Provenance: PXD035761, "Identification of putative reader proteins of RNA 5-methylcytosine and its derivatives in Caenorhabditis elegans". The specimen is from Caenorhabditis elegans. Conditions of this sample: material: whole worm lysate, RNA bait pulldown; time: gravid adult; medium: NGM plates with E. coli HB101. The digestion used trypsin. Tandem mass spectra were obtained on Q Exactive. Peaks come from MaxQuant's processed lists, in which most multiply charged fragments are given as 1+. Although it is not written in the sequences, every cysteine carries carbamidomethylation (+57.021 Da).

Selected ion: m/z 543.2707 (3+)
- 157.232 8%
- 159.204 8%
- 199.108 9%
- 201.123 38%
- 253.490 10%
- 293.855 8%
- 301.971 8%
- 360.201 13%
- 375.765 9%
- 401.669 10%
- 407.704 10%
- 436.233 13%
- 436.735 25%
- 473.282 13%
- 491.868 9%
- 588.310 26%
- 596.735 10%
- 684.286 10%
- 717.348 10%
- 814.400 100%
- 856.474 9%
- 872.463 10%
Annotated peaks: 360.201 is y3+ +ANR, 473.282 is y4+ +I, 588.310 is y5+ +D, 717.348 is y6+ +E, 407.704 is y7++ +P, 814.400 is b7+, 684.286 is b6-NH3+
Putative peptide: SENLQEIPEDIANR
Conf.: fairly confident
Precursor mass error: +3.3 ppm; Intensity explained: 50%; Cleavages seen: 5 of 13; Protein's organism: Caenorhabditis elegans; Neutral mass: 1626.790 Da; Residues whose order the peaks leave open: S1-I7, A12-R14